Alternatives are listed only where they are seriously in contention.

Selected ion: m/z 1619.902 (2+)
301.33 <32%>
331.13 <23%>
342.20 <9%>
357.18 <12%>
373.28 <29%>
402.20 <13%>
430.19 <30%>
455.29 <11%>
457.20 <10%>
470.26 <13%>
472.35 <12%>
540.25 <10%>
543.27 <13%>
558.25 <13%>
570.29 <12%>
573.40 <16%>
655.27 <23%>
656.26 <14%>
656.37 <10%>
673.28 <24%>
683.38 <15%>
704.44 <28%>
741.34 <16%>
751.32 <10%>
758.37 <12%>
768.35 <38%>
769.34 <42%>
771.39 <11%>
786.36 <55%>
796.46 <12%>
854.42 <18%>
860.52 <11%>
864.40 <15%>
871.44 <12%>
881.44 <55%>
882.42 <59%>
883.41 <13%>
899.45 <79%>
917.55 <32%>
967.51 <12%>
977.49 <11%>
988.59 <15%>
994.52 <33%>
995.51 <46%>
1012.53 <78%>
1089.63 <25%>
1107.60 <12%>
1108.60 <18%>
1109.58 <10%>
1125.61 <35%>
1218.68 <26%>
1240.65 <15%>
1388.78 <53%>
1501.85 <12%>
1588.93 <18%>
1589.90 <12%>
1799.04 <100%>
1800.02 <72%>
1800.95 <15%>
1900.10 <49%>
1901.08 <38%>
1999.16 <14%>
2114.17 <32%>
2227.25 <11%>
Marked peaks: b3 = 331.13 | internal DLL = 342.20 | internal QDL = 357.18 | y3 = 373.28 | a4 = 402.20 | b4 = 430.19 | internal DLLL = 455.29 | internal NVQD = 457.20 | internal QDLL = 470.26 | y4 = 472.35 | b5 = 558.25 | y5 = 573.40 | b6-H2O = 655.27 | b6-NH3 = 656.26 | b6 = 673.28 | y6 = 704.44 | a7 = 758.37 | b7-H2O = 768.35 | b7-NH3 = 769.34 | b7 = 786.36 | y8 = 860.52 | b8-H2O = 881.44 | b8-NH3 = 882.42 | b8 = 899.45 | y9 = 917.55 | y10 = 988.59 | b9-H2O = 994.52 | b9-NH3 = 995.51 | b9 = 1012.53 | y11 = 1089.63 | b10-H2O = 1107.60 | b10-NH3 = 1108.60 | b10 = 1125.61 | y12 = 1218.68 | b11 = 1240.65 | y14 = 1388.78 | y15 = 1501.85 | y18 = 1799.04 | y19 = 1900.10 | y20 = 1999.16 | y21 = 2114.17 | y22 = 2227.25
Plausible peptides:
1) SENVQDLLLLDVTPLSLGIETAGGVMTVLIK	0.99
Mods: none
Formula: C144H248N34O47S
Share of listed intensity explained: 76%
Protein match: Heat shock cognate 71 kDa protein (Hspa8, P63017)
Position in protein: 385-415

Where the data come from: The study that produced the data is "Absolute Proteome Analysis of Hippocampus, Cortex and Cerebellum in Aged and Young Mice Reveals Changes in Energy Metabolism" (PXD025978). The sample was sourced from Mus musculus. Cleaved with trypsin. Fragmentation was carried out by HCD, with Q Exactive HF as the instrument.